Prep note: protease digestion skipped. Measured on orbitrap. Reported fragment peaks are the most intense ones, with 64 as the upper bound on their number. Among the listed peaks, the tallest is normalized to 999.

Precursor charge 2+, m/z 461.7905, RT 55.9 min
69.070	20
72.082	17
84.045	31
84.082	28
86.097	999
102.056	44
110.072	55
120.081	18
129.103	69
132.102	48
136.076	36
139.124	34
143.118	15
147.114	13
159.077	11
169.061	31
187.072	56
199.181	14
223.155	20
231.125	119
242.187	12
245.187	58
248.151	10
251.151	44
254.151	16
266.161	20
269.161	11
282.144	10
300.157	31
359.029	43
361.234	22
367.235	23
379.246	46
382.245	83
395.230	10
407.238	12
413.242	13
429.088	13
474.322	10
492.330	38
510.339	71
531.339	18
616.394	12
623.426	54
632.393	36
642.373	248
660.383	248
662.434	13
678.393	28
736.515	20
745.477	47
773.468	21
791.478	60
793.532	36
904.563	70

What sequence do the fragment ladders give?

For precursor m/z 461.7905 and charge 2+: neutral mass 921.566 Da.

y ions: C-terminus first, starting mass water plus a proton (19.018):
y1 132.102: +113.084 = L/I
y2 245.187: +113.085 = L/I
y3 382.245: +137.058 = H
y4 510.339: +128.094 = K
y5 623.426: +113.087 = L/I
y6 736.515: +113.089 = L/I
y7 793.532: +57.017 = G
Beyond the last y ion, up to the whole peptide (MH+): 129.04 = E

Stepping through the b ions from the N-terminus, beginning from a proton (1.007):
b(n) 187.072: +186.065 = a mass that would fit W, or A + D, or E + G
b(n) 300.157: +113.085 = L/I
b(n) 413.242: +113.085 = L/I
b(n) 678.393: +265.151 = a mass that would fit H + K
b(n) 791.478: +113.085 = L/I
From: last b ion; to: whole peptide (MH+ - H2O); difference: 113.09 = L/I

Match = EGLIKHIL, mass (calc.) = 921.565 Da. The steps do not tell L from I, so the letters chosen there are not shown by the ladders.

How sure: 99%
Marked peaks: 84.045 (imm E-H2O); 84.082 (imm K-NH3); 86.097 (imm L/I); 102.056 (a1); 110.072 (imm H); 132.102 (y1); 159.077 (a2); 169.061 (b2-H2O); 187.072 (b2); 223.155 (internal-HI-CO); 242.187 (internal-IK); 245.187 (y2); 251.151 (internal-HI); 266.161 (internal-KH); 282.144 (b3-H2O); 300.157 (b3); 379.246 (internal-IKH); 382.245 (y3); 395.230 (b4-H2O); 413.242 (b4); 492.330 (y4-H2O); 510.339 (y4); 623.426 (y5); 660.383 (b6-H2O); 678.393 (b6); 736.515 (y6); 773.468 (b7-H2O); 791.478 (b7); 793.532 (y7)